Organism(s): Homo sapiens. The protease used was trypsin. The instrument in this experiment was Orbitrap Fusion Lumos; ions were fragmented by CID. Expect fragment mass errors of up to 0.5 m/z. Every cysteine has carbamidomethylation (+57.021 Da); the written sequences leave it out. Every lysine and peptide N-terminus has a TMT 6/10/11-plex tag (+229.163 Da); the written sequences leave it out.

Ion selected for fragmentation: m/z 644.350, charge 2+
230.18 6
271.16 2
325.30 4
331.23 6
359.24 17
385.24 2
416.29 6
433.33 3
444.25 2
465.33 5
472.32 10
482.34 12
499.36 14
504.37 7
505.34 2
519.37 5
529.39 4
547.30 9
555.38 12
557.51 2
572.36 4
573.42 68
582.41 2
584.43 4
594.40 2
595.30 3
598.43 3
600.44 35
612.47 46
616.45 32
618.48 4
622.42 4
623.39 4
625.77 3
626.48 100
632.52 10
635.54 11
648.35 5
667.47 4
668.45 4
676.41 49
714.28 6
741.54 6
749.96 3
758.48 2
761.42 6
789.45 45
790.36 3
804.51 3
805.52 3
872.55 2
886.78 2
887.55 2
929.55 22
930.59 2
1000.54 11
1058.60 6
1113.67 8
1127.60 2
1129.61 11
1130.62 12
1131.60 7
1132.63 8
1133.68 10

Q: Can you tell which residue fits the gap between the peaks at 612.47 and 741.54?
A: The gap is 129.07, which matches glutamate (E), residue mass 129.04.

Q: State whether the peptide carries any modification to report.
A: No.

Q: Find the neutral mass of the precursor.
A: It comes to 1286.685 Da, via (m/z − 1.00728) × 2.

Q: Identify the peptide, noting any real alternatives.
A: EGMEIPNLR (confidence 99%)

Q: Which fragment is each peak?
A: 676.41 = b4 | 612.47 = y5 | 789.45 = b5 | 929.55 = y8 | 359.24 = b1 | 499.36 = y4 | 482.34 = y4-NH3 | 635.54 = parent-H2O++ | 1000.54 = b7 | 547.30 = b3 | 1113.67 = b8 | 741.54 = y6 | 761.42 = a5 | 416.29 = b2 | 331.23 = a1 | 519.37 = a3 | 648.35 = a4 | 465.33 = y8++ | 529.39 = b3-H2O | 790.36 = b5 isotope | 872.55 = y7 | 385.24 = y3-NH3 | 594.40 = y5-H2O | 930.59 = y8 isotope | 271.16 = y2-NH3

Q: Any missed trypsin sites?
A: Count: 0.

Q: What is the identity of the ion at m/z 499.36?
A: The ion at m/z 499.36 is y4, corresponding to the last 4 residues (PNLR), charge 1+.